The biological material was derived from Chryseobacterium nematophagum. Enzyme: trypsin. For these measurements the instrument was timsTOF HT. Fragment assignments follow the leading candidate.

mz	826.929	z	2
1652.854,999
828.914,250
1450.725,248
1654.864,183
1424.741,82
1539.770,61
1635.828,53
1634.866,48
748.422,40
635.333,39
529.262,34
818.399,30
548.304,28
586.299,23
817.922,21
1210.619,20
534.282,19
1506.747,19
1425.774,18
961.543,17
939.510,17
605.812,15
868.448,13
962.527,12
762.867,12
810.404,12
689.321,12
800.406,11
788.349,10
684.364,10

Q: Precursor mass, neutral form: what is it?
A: 1651.843 Da, found by subtracting 1.00728 from the m/z and multiplying the difference by 2.

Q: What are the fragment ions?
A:
ion	m/z
y6	635.333
y7 +L	748.422
y12^2	684.364
y13 +G	1424.741
y14 +D	1539.770
b5	529.262
b14	1506.747
precursor-18^2	817.922
precursor	1652.854

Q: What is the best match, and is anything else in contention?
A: IDGKDYNVLTSDKGK
Reliability: 99%

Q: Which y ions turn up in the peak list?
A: y6, y7, y12, y13 and y14.